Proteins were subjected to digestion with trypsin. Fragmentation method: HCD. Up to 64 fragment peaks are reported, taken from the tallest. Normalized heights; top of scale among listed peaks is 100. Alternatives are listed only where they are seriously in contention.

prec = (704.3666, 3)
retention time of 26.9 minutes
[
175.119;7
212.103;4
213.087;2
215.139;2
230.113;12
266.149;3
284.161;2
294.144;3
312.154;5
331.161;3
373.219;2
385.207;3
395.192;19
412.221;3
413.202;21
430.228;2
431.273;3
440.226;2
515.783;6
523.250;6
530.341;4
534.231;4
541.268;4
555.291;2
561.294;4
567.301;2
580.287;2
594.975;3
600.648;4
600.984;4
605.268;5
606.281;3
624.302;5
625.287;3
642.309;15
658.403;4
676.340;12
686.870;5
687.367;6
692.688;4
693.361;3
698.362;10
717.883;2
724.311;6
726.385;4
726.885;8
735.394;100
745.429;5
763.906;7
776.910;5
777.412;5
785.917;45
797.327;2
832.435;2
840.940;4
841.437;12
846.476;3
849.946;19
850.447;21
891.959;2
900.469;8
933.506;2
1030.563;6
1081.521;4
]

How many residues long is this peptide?
19 amino acid residues.

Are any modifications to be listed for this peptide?
Yes, specifically cyclisation to pyroglutamate on the N-terminus.

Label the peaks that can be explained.
y1+ +R = 175.119, y3+ +QK = 431.273, y4+ +V = 530.341, y5+ +Q = 658.403, y6+ +S = 745.429, y6++ = 373.219, y7+ +T = 846.476, y8+ +S = 933.506, y9+ +P = 1030.563, y9++ = 515.783, y12++ +GRE = 686.870, y13++ +P = 735.394, y14++ +T = 785.917, y15++ +Q = 849.946, y16++ +T = 900.469, y16+++ = 600.648, b3+ +[Gln->pyro-Glu]-QSL = 312.154, b4+ +T = 413.202, b6+ +QT = 642.309, b10+ = 1081.521, y13-H2O++ = 726.385, y13-NH3++ = 726.885, y14-H2O++ = 776.910, y14-NH3++ = 777.412, y15-H2O++ = 840.940, y15-NH3++ = 841.437, y16-NH3++ = 891.959, b3-H2O+ = 294.144, b4-H2O+ = 395.192, b5-H2O+ = 523.250, b6-H2O+ = 624.302, b6-NH3+ = 625.287, a3+ = 284.161, a4+ = 385.207, parent-H2O+++ = 698.362, internal TQ-H2O = 212.103, internal LT = 215.139, internal TQ = 230.113, internal TQT = 331.161, internal SLTQ = 430.228, internal PGRE = 440.226, y16+++ iso1 = 600.984, y12++ iso1 = 687.367, y15++ iso1 = 850.447

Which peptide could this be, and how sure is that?
[Gln->pyro-Glu]-QSLTQTPGREPSTSQVQKR - very strong